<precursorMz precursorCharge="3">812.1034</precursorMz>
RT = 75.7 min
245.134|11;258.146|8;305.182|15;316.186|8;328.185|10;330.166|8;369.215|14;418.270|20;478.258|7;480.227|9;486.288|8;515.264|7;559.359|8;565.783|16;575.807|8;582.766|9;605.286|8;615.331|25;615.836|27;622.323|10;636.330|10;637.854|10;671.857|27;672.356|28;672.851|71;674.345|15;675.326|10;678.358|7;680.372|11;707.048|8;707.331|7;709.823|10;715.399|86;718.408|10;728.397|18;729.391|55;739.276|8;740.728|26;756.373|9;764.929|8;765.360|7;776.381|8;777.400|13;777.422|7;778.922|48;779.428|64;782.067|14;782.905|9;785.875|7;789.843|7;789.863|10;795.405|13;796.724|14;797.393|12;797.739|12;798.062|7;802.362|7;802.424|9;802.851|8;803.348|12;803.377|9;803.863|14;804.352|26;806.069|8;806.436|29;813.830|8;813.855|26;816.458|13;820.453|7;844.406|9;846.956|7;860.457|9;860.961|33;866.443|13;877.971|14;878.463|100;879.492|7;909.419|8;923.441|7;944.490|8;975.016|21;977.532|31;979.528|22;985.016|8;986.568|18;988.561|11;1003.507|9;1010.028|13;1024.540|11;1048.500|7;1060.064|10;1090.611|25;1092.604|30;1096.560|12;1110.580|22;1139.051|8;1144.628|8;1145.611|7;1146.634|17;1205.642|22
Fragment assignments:
305.18 y(3)
418.27 y(4)
715.40 y(7)
878.46 y(8)
977.53 y(9)
1090.61 y(10)
1205.64 y(11)
671.86 y(12)++
728.40 y(13)++
820.45 y(15)++
877.97 y(16)++
975.02 y(17)++
1024.54 y(18)++
1060.06 y(19)++
707.05 y(19)+++
1110.58 y(20)++
740.73 y(20)+++
316.19 b(3)
486.29 b(5)
680.37 b(6)
795.41 b(7)
866.44 b(8)
979.53 b(9)
1092.60 b(10)
615.33 b(11)++
672.85 b(12)++
729.39 b(13)++
778.92 b(14)++
860.46 b(15)++
944.49 b(17)++
369.22 b(4)-H2O
777.40 b(7)-H2O
806.44 p-NH3+++
328.19 int(DLV)
615.84 b(11)++ 13C
672.36 y(12)++ 13C
779.43 b(14)++ 13C
Best hit: TLTAVH(+57.02)DAILHDLVYPAEITGK
ID confidence: very likely, 90%
Modified residues: carbamidomethylation on H6
Chemical formula: C110H176N28O34
Calculated mass: 2433.2904 Da
Bonds covered: 17 of 21
Stretches of unproven order: T1-L2, P16-A17, T20-K22

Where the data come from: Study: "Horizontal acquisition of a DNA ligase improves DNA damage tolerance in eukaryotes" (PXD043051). The sample is from Adineta vaga. Experimental condition: material: whole animal soluble protein extract. Digestion of the proteins employed trypsin. Spectrometer: timsTOF Pro.